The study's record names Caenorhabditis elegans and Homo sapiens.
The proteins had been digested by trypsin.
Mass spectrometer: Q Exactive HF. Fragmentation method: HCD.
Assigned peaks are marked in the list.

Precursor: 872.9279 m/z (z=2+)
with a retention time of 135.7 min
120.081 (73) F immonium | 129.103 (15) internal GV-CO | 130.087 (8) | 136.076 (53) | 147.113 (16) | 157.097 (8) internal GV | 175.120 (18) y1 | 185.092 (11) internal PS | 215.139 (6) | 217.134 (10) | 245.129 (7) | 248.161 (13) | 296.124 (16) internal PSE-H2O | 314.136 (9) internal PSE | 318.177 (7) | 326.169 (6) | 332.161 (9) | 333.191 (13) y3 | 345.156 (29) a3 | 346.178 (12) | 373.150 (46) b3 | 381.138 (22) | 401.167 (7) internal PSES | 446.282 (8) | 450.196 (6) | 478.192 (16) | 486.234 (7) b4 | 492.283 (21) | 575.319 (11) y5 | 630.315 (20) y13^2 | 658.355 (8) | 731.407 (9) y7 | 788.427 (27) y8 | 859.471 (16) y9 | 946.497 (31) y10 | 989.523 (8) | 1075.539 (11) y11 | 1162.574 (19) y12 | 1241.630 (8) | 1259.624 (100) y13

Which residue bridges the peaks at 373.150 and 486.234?
The interval measures 113.084 and matches leucine or isoleucine (L/I), residue mass 113.084.

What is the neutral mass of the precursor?
Using (m/z − 1.00728) × 2, the mass is 1743.841 Da.

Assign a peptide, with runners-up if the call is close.
[Gln->pyro-Glu]-QNFLPSESAGGVELSAR, almost certain, 99%

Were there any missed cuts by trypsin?
The peptide contains none.

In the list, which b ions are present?
b3 and b4.